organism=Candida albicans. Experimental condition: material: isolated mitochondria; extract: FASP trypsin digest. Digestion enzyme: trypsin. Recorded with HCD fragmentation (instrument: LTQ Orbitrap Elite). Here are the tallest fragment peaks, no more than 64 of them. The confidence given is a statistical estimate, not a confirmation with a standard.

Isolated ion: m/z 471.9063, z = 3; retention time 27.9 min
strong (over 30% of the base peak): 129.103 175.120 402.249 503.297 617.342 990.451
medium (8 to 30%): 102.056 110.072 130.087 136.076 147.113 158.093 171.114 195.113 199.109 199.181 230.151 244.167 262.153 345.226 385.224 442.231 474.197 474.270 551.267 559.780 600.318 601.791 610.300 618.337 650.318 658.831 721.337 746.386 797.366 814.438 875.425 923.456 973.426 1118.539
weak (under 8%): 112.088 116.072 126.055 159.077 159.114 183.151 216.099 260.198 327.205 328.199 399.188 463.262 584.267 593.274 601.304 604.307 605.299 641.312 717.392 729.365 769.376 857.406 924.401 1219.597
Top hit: PPTKDEENTGGIR
Conf.: 99%
Modifications: none; Formula: C58H96N18O23; Calculated mass: 1412.6896 Da; Explained intensity: 63%; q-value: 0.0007; Protein's organism: Candida albicans; Measured neutral mass: 1412.697 Da; Order not fixed by the main ion series: G11-I12
Annotated peaks: 402.249 = y4 | 503.297 = y5 | 175.120 = y1 | 617.342 = y6 | 990.451 = y9 | 658.831 = y12++ | 559.780 = y10++ | 102.056 = imm(E) | 171.114 = internal GI | 345.226 = y3 | 650.318 = b6-H2O | 875.425 = y8 | 746.386 = y7 | 1118.539 = y10 | 230.151 = internal TK | 797.366 = b7 | 158.093 = y1-NH3 | 610.300 = y11++ | 551.267 = y10-NH3++ | 199.109 = internal PT | 973.426 = y9-NH3 | 195.113 = b2 | 442.231 = internal PTKD | 601.791 = y11-NH3++ | 600.318 = y6-NH3 | 385.224 = y4-NH3 | 601.304 = y11-H2O++ | 112.088 = imm(R-NH3) | 159.077 = internal TG | 399.188 = b7++ | 1219.597 = y11 | 729.365 = y7-NH3 | 328.199 = y3-NH3 | 857.406 = y8-H2O | 327.205 = internal PTK | 769.376 = a7 | 216.099 = internal NT